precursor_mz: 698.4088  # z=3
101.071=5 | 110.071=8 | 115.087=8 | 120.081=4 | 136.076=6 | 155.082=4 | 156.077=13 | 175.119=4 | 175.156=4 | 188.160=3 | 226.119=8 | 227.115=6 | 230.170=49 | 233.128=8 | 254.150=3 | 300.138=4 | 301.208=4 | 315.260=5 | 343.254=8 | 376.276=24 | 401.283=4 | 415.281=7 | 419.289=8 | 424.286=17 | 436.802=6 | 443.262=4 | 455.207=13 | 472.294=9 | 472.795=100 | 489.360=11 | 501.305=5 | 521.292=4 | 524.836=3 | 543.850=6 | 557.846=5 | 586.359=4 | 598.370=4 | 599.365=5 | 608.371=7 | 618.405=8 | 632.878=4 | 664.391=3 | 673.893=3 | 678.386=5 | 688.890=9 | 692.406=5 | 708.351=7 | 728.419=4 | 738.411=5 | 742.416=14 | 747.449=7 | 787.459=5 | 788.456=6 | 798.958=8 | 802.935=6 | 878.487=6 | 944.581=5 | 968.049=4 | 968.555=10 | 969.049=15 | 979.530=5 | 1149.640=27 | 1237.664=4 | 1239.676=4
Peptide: [TMT6plex]-LK[TMT6plex]EN[Deamidated]GLTMEELK[TMT6plex]
How sure: 0.99
Not ruled out: none close
Molecular formula: C84[13C]12H164N17[15N]3O28S
Theoretical neutral mass: 2092.2058 Da
Mass error: -0.6 ppm
Backbone bonds with an ion: 10 of 11
Observed mass: 2092.205 Da
Order not fixed by the main ion series: K2-E3
Peak annotations:
y1: 376.276
y2: 489.360
y3: 618.405
y4: 747.449
y5: 878.487
y6: 979.530
y8: 1149.640
b1: 343.254
b3^2: 415.281
b4: 944.581
b4^2: 472.795
b5^2: 501.305
b6^2: 557.846
b7^2: 608.371
b8^2: 673.893
b9^2: 738.411
b10^2: 802.935
b7-H2O^2: 599.365
a1: 315.260
parent-H2O^3: 692.406
cleaved tag: 230.170

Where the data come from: Sampled organism(s): Canis lupus. Proteolytic enzyme: trypsin. Spectra from Q Exactive.